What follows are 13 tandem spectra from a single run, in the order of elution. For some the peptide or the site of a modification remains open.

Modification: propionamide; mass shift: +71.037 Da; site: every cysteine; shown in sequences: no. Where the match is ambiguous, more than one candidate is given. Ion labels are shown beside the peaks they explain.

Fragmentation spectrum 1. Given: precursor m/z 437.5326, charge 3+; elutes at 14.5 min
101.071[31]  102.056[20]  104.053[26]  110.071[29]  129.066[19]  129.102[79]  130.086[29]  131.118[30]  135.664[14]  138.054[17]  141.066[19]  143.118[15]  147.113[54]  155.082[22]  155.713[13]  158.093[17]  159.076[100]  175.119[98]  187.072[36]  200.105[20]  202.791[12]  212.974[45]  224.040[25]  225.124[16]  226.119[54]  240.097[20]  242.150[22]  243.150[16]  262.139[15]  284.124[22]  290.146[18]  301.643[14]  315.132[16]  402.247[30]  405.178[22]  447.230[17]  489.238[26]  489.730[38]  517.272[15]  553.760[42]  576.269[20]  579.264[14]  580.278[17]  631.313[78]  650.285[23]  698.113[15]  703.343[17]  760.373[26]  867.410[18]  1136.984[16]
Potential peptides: unknown
Neutral mass: 1309.576 Da

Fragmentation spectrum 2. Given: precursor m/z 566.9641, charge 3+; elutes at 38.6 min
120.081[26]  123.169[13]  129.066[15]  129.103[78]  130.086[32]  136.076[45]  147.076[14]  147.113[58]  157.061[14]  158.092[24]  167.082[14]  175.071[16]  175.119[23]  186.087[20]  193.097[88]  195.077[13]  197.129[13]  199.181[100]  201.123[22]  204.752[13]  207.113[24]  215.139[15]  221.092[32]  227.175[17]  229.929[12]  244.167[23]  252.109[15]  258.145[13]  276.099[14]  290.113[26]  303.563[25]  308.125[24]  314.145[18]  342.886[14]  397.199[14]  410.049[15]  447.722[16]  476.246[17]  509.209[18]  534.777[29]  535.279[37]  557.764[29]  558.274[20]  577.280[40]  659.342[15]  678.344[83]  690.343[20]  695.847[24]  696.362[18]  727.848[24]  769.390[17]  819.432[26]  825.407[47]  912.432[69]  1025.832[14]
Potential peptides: unassigned
Neutral mass: 1697.870 Da

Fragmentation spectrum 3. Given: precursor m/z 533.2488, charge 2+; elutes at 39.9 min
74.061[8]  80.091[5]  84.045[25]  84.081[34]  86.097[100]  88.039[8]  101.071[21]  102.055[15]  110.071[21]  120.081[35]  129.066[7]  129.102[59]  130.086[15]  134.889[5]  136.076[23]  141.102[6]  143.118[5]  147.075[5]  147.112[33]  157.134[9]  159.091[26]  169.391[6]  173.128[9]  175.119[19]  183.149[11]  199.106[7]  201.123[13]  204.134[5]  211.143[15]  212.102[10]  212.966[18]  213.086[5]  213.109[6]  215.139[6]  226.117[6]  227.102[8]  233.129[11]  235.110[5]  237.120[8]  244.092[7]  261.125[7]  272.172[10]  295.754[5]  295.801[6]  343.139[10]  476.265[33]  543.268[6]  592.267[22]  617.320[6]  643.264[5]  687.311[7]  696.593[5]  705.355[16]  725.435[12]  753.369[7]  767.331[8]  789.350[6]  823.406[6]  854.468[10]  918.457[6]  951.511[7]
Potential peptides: no peptide assigned
Neutral mass: 1064.483 Da

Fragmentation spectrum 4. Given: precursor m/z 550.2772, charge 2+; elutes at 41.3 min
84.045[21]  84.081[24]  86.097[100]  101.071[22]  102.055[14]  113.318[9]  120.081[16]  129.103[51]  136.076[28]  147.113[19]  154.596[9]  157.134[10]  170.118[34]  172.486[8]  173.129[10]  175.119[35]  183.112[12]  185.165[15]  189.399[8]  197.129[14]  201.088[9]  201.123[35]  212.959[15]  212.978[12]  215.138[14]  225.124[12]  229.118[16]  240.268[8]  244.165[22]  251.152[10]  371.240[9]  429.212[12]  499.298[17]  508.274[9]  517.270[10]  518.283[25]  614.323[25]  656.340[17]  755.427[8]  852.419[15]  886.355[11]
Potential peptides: unassigned
Neutral mass: 1098.540 Da

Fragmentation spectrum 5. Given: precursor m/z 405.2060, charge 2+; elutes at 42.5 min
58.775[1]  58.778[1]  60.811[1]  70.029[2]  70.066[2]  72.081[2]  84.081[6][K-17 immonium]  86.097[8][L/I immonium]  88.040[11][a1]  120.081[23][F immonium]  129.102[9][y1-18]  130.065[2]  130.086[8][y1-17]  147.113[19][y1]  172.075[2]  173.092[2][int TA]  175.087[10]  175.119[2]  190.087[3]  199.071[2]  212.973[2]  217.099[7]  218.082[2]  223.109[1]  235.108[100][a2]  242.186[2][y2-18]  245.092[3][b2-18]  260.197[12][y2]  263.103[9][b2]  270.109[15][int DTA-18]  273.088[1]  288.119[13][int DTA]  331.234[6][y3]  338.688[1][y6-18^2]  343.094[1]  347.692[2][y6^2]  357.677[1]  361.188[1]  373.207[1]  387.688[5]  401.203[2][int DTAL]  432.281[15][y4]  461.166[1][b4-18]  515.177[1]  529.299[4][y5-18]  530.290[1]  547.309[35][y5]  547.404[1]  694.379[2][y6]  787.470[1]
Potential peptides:
1) DFDTALK (95%)
PTMs: none
Chemical formula: C36H56N8O13
Theoretical neutral mass: 808.3967 Da
Precursor error: +0.9 ppm
Neutral mass: 808.397 Da
Stretches of unproven order: none

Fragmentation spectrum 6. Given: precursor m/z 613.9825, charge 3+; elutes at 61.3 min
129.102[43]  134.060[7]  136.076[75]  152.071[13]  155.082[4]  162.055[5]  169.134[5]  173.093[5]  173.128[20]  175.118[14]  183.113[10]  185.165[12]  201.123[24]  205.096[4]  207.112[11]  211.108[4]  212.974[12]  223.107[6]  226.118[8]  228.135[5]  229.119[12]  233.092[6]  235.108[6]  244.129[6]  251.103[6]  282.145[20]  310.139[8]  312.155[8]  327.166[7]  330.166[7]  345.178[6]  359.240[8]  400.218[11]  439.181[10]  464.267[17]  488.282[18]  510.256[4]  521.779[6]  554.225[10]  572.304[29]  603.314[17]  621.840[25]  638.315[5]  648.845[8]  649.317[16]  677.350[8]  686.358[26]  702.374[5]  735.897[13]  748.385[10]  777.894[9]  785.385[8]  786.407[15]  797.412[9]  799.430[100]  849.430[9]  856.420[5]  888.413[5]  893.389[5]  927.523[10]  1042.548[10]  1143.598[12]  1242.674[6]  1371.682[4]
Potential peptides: unassigned
Neutral mass: 1838.926 Da

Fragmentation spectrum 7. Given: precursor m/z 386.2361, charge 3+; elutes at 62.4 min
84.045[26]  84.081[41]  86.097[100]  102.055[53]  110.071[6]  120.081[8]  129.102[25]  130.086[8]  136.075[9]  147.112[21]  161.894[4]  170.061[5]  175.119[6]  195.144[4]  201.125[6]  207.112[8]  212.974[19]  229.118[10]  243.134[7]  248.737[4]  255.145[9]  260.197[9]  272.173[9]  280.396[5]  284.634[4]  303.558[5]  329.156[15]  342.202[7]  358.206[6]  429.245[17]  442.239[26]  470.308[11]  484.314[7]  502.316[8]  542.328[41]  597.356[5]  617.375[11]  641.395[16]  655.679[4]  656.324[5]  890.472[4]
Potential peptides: no confident match
Neutral mass: 1155.686 Da

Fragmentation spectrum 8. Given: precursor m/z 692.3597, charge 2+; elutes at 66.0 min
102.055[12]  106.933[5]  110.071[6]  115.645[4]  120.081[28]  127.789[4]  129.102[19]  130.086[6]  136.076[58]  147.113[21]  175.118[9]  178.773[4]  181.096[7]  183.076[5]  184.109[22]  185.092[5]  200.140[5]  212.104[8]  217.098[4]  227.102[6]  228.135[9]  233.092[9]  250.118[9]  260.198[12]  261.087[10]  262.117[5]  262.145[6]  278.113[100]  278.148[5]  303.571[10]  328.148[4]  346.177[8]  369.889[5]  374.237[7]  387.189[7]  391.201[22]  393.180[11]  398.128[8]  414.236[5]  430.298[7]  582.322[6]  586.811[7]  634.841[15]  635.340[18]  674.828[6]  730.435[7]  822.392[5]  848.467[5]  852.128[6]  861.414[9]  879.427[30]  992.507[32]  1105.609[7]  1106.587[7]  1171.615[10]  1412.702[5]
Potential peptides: unidentified
Neutral mass: 1382.705 Da

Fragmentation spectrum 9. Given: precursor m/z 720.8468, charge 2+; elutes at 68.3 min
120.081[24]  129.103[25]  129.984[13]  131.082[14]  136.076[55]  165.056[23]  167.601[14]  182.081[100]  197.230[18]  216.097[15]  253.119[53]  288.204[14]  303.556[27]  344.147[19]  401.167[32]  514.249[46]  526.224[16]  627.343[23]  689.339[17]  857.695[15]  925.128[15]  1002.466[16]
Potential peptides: none found
Neutral mass: 1439.679 Da

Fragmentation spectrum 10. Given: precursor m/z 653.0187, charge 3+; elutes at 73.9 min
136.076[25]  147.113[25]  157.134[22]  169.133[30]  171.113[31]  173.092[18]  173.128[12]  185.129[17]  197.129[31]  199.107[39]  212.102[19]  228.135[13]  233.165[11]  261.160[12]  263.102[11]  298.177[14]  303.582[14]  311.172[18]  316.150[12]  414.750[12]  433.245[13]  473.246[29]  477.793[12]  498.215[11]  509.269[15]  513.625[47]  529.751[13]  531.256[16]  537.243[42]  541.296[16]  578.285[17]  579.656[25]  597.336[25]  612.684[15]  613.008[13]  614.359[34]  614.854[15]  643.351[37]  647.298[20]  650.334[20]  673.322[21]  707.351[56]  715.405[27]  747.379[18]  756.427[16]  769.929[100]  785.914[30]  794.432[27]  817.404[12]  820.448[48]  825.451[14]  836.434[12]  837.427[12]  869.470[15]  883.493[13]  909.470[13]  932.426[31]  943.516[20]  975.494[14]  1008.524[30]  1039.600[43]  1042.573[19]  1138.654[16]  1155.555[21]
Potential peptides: no reliable match
Neutral mass: 1956.034 Da

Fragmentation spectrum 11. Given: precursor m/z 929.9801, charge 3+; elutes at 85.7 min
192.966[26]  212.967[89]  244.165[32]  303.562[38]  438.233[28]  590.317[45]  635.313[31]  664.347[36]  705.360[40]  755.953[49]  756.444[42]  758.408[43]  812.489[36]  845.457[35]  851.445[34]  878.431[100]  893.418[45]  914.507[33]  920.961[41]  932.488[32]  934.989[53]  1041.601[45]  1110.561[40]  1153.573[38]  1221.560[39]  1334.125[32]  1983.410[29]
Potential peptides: no reliable match
Neutral mass: 2786.918 Da

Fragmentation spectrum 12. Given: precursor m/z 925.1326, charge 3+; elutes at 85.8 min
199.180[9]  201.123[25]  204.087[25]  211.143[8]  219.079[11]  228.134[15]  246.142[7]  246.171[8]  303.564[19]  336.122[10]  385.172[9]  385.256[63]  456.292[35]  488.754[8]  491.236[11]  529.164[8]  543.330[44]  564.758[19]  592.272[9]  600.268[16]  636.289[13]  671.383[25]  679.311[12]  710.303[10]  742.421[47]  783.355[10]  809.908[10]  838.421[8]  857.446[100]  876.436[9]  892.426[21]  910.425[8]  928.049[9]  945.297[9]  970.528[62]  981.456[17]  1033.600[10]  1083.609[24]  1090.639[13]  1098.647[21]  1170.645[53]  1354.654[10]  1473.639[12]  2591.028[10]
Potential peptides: none found
Neutral mass: 2772.376 Da

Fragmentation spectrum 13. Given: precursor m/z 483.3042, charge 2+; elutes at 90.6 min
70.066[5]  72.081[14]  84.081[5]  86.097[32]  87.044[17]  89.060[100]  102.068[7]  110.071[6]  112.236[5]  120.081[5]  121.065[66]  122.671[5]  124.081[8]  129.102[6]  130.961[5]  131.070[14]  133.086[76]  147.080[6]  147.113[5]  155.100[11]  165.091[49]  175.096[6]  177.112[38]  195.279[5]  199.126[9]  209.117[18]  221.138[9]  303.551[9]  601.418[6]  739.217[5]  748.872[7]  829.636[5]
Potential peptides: unknown
Neutral mass: 964.594 Da

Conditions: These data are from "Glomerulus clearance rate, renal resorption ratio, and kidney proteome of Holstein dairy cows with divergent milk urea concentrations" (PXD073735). Sample: Bos taurus. Kidney cortex and medulla powder was lysed, separated by SDS-PAGE, and each lane cut into 10 slices for in-gel trypsin digestion. Peptides were run on EASY-nLC 1200 C18 nanoLC with a Q Exactive HF Orbitrap; slice data merged per animal. Conditions of this sample: strain: German Holstein; material: kidney cortex and medulla; medium: total mixed ration, 15% crude protein. Proteolysis was carried out with trypsin. The peptides were measured on Q Exactive HF.